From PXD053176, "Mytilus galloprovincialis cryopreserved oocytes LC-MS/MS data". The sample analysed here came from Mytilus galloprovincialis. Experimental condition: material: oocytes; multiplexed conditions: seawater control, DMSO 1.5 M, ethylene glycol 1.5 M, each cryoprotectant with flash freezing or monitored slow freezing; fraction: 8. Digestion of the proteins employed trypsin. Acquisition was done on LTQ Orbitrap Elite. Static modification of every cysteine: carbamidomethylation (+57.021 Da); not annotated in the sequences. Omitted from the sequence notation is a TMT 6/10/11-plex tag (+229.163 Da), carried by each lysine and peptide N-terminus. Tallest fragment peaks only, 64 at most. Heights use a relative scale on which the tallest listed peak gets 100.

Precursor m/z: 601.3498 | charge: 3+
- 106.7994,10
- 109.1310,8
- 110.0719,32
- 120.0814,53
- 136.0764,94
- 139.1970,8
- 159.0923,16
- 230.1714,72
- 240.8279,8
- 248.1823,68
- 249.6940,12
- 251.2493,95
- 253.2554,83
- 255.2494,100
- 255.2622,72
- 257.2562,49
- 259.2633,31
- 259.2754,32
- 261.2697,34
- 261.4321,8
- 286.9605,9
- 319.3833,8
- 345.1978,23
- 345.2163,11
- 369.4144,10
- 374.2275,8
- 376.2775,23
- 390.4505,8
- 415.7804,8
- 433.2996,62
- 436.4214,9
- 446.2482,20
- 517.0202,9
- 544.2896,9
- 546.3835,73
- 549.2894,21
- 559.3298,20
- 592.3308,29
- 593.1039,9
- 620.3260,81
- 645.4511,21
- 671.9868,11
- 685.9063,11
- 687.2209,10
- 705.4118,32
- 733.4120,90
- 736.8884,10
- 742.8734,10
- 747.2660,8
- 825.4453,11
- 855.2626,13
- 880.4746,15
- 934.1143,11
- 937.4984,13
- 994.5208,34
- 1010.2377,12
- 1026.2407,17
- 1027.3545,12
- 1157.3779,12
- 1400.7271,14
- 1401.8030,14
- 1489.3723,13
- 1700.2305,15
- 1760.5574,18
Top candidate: DFGALFGGYVIGK
Probability correct: 99%
Modified residues: only the fixed ones | Calculated monoisotopic mass: 1801.0180 Da | Mass error: +5.3 ppm | Explained intensity: 42% | Cleavages seen: 11 of 12 | Order not fixed by the main ion series: F2-G3
Interpreted peaks:
120.08 imm F
136.08 imm Y
230.17 tag ion
345.20 b1
376.28 y1
433.30 y2
546.38 y3
549.29 b3
592.33 a4
620.33 b4
645.45 y4
705.41 a5
733.41 b5
880.47 b6
937.50 b7
994.52 b8